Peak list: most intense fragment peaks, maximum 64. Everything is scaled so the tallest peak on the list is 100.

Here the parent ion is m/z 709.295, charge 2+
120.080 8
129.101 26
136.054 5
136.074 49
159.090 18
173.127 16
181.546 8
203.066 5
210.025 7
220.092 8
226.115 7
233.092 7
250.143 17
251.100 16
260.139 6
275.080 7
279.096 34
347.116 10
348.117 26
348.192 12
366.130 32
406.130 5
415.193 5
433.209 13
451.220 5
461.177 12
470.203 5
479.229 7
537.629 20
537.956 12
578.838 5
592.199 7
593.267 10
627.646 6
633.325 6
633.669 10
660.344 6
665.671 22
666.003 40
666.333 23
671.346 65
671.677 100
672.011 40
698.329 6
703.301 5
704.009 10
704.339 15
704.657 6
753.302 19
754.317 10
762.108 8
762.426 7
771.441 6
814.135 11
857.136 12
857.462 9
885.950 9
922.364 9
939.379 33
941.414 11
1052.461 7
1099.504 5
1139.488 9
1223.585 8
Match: YDSIWC(+57.02)NMKSN (99%)
PTMs: carbamidomethylation on C6; Formula: C60H88N16O20S2; Intensity explained: 32%; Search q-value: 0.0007; Species: Homo sapiens; Precursor neutral mass: 1416.575 Da
Annotation:
m/z 136.07: imm Y
m/z 159.09: imm W
m/z 203.07: y2-NH3
m/z 220.09: y2
m/z 251.10: a2
m/z 279.10: b2
m/z 348.12: b3-H2O
m/z 348.19: y3
m/z 366.13: b3
m/z 470.20: y7^2+
m/z 479.23: y4
m/z 592.20: int(WC(+57.02)NM)
m/z 593.27: y5
m/z 753.30: y6
m/z 922.36: y7-NH3
m/z 939.38: b7
m/z 1052.46: y8
m/z 1139.49: y9

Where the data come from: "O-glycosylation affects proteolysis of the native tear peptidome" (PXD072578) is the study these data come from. Derived from Homo sapiens. Sample conditions: material: tear fluid; extract: endogenous peptides (10 kDa filtrate). The peptides were not produced by a protease digestion step. Run on Orbitrap Eclipse, fragmented with HCD.